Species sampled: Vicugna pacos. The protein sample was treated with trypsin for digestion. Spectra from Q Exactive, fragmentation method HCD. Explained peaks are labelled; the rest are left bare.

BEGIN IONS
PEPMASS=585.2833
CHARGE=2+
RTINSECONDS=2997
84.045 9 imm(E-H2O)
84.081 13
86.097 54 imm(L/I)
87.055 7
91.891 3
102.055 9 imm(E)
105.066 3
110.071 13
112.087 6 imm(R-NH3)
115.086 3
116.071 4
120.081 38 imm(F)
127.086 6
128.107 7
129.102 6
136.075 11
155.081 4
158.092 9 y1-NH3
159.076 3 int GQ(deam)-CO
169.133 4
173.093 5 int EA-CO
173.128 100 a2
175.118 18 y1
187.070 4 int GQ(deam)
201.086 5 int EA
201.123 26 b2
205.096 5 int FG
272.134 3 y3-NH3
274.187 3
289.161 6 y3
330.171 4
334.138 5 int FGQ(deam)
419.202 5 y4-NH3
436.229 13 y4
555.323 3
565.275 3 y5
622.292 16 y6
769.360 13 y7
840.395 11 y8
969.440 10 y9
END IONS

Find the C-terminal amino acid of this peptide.
Arginine [R].

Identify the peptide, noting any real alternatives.
SIEAFGQ(deam)FGGR - confident

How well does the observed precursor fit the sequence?
That is an error of +0.6 ppm, since the calculated m/z is 585.2829.

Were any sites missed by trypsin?
None.

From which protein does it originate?
Complement component C9 (C9, A0A6I9IAN7), residues 98 to 108.

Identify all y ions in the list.
y1, y3, y4, y5, y6, y7, y8 and y9.